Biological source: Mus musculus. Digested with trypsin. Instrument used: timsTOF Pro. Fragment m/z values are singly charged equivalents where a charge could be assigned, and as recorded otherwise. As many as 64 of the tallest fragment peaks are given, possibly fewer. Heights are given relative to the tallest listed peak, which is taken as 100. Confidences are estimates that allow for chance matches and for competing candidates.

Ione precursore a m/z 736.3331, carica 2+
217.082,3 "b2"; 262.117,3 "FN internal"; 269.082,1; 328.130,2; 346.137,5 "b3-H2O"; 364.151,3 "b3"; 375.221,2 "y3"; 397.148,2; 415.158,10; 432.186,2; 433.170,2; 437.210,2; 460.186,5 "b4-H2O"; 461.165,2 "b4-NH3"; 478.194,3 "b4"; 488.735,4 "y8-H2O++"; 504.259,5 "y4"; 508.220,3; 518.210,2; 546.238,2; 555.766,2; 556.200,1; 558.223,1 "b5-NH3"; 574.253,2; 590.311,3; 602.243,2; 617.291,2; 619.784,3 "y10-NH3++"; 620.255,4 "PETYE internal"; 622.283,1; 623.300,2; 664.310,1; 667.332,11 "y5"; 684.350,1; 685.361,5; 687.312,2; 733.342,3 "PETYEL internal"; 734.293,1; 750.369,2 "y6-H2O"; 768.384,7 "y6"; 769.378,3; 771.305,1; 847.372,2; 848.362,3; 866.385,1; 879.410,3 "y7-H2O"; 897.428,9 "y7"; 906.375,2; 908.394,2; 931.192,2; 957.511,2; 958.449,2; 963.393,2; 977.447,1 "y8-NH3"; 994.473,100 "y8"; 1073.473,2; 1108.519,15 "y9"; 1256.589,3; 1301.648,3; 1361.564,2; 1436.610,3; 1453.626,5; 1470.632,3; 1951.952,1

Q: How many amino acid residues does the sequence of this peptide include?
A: It contains 12 residues.

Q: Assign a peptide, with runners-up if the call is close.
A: ESFNPETYELDK - 0.99

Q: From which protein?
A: Selenide, water dikinase 1 (Sephs1, Q8BH69), residues 5 to 16.

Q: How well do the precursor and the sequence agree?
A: The computed m/z is 736.3330; the error is therefore +0.1 ppm.

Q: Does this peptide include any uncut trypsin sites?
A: Zero.